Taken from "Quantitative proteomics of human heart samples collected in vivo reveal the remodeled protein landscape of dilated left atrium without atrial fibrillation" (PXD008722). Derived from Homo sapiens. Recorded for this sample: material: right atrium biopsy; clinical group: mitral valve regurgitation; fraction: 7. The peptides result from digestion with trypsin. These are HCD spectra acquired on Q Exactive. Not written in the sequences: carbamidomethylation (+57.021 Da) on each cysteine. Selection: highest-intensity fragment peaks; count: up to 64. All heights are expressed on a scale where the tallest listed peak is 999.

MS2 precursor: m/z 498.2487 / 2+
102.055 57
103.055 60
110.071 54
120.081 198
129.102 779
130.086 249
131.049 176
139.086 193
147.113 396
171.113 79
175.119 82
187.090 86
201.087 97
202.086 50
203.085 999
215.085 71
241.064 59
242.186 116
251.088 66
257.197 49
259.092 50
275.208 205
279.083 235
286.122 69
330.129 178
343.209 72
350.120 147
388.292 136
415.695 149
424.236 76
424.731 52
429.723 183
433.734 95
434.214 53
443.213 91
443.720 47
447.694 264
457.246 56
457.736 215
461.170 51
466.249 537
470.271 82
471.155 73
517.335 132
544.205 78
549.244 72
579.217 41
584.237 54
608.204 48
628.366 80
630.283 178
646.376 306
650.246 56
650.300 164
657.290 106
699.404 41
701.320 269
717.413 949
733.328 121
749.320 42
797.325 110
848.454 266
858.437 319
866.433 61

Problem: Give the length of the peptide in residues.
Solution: Peptide length = 8 residues.

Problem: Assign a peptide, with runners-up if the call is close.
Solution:
#1 M(ox)MAEELKK | 98%

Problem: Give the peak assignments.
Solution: 147.113: y1+ | 275.208: y2+ | 388.292: y3+ | 517.335: y4+ | 646.376: y5+ | 717.413: y6+ | 848.454: y7+ | 424.731: y7++ | 279.083: b2+ | 350.120: b3+ | 608.204: b5+ | 129.102: y1-H2O+ | 130.086: y1-NH3+ | 257.197: y2-H2O+ | 628.366: y5-H2O+ | 699.404: y6-H2O+ | 215.085: b2-CH4SO+ | 286.122: b3-CH4SO+ | 544.205: b5-CH4SO+ | 657.290: b6-CH4SO+ | 251.088: a2+ | 466.249: parent-CH4SO++ | 330.129: int AEE | 443.213: int AEEL | 461.170: int MAEE | 102.055: immonium E

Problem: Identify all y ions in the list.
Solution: y1, y2, y3, y4, y5, y6 and y7.

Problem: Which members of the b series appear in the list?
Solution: b2, b3 and b5.

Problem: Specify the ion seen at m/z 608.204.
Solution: The m/z 608.204 peak is b5+, meaning the first 5 residues (MMAEE), charge 1+.

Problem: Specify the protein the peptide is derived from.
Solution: Myosin-2 (MYH2, Q9UKX2), residues 1770 to 1777; number of other genes with the same peptide: 8.